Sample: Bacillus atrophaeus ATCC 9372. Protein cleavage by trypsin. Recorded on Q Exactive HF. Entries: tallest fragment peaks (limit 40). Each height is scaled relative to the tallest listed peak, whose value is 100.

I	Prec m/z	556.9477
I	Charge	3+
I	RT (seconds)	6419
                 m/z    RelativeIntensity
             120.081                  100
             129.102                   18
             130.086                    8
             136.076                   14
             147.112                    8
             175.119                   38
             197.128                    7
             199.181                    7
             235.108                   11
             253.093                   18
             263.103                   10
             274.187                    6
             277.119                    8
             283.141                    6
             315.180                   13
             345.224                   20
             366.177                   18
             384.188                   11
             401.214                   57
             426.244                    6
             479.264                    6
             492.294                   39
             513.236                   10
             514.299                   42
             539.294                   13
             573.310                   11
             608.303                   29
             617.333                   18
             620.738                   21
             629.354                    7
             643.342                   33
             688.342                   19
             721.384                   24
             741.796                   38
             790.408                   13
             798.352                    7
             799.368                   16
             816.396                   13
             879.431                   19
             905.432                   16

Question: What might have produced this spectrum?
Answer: M(+15.99)KVELFDFELPER
Probability correct: 0.99

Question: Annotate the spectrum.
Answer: 120.081 (imm(F)); 175.119 (y1+); 235.108 (internal FD-CO); 263.103 (internal FD); 277.119 (internal FE); 384.188 (y3-NH3+); 401.214 (y3+); 514.299 (y4+); 617.333 (b5+); 643.342 (y5+); 688.342 (y11-H2O++); 790.408 (y6+); 879.431 (b7+); 905.432 (y7+)

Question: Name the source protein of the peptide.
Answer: S-adenosylmethionine:tRNA ribosyltransferase-isomerase (queA, A0ABM5LZB6), residues 1 to 13.

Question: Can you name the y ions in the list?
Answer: y1, y3, y4, y5, y6 and y7.

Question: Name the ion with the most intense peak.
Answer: At m/z 120.081 the ion is imm(F), which denotes the immonium ion of phenylalanine.